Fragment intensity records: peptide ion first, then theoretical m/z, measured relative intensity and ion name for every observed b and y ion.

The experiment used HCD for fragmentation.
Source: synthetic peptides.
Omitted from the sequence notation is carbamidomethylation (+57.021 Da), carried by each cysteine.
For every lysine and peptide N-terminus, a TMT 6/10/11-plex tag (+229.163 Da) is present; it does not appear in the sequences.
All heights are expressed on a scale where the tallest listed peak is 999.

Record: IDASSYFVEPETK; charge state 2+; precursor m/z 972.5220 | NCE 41
343.254 [280] b1
376.276 [330] y1
458.281 [999] b2
477.323 [400] y2
529.318 [280] b3
606.366 [60] y3
616.350 [320] b4
703.419 [889] y4
832.461 [100] y5
866.446 [330] b6
931.530 [40] y6
1013.514 [260] b7
1078.598 [30] y7
1112.583 [90] b8
1241.625 [60] b9

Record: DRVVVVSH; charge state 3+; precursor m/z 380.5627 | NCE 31
156.077 [999] y1
243.109 [160] y2
251.153 [140] b2++
300.687 [30] b3++
342.177 [50] y3
345.197 [280] b1
350.221 [110] b4++
398.245 [30] y7++
399.755 [290] b5++
441.246 [50] y4
449.290 [430] b6++
492.806 [799] b7++
501.298 [20] b2
540.314 [20] y5
699.435 [20] b4
798.503 [50] b5
897.572 [10] b6

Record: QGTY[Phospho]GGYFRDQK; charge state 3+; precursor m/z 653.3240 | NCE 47
120.081 [999] imm(F)
358.229 [629] b1
376.276 [519] y1
388.235 [30] y4++
415.250 [250] b2
461.769 [30] y5++
504.334 [480] y2
516.298 [290] b3
571.811 [20] y7++
600.322 [40] y8++
619.361 [250] y3
759.328 [40] b4
816.349 [60] b5
873.371 [120] b6
1036.434 [30] b7

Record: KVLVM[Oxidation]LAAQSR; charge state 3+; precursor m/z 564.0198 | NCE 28
175.119 [194] y1
262.151 [55] y2
294.218 [278] b1++
343.752 [472] b2++
390.210 [28] y3
396.705 [55] y7++
400.294 [999] b3++
446.239 [28] y8++
449.828 [916] b4++
461.247 [139] y4
523.346 [472] b5++
532.284 [305] y5
579.888 [333] b6++
587.428 [55] b1
615.406 [389] b7++
645.368 [278] y6
650.925 [222] b8++
686.497 [28] b2
714.954 [111] b9++
758.470 [83] b10++
792.403 [166] y7
891.472 [139] y8
1004.556 [55] y9

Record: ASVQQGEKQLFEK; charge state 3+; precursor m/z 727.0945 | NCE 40
301.207 [769] b1
376.276 [969] y1
388.239 [999] b2
487.308 [729] b3
505.318 [579] y2
615.366 [759] b4
625.897 [320] y6++
643.877 [390] b8++
652.387 [959] y3
690.419 [80] y7++
707.906 [649] b9++
718.929 [270] y8++
743.425 [410] b5
764.448 [330] b10++
765.471 [659] y4
782.959 [150] y9++
800.446 [290] b6
837.983 [270] b11++
846.988 [240] y10++
893.529 [370] y5
896.522 [110] y11++
902.504 [250] b12++
929.489 [509] b7
940.038 [230] y12++
1250.787 [60] y6
1286.747 [50] b8
1379.830 [20] y7
1414.805 [40] b9
1436.851 [100] y8
1527.890 [30] b10
1564.910 [40] y9
1674.958 [20] b11

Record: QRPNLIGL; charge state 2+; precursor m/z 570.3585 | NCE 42
132.102 [264] y1
189.123 [411] y2
302.207 [59] y3
358.229 [323] b1
363.216 [984] b4++
419.758 [617] b5++
476.301 [323] b6++
504.811 [147] b7++
514.330 [999] b2
626.387 [88] y6
725.426 [264] b4
782.488 [73] y7
838.510 [220] b5
951.594 [29] b6
1008.615 [29] b7

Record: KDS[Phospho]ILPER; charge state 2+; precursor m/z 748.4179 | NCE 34
175.119 [929] y1
401.214 [999] y3
514.298 [280] y4
548.314 [60] b5++
587.428 [210] b1
627.382 [300] y5
702.455 [899] b2
1095.622 [70] b5
1321.717 [50] b7

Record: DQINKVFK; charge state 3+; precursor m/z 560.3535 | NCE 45
345.197 [999] b1
376.276 [549] y1
473.256 [799] b2
490.339 [70] y4++
523.344 [739] y2
529.324 [280] b5++
547.360 [170] y5++
578.858 [150] b6++
586.340 [260] b3
603.902 [100] y6++
622.413 [390] y3
652.392 [80] b7++
667.932 [180] y7++
700.383 [250] b4

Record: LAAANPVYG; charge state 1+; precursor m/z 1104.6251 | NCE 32
239.103 [40] y2
343.254 [310] b1
414.291 [470] b2
435.224 [60] y4
485.328 [639] b3
549.267 [20] y5
556.366 [649] b4
670.409 [999] b5
767.461 [110] b6
866.530 [120] b7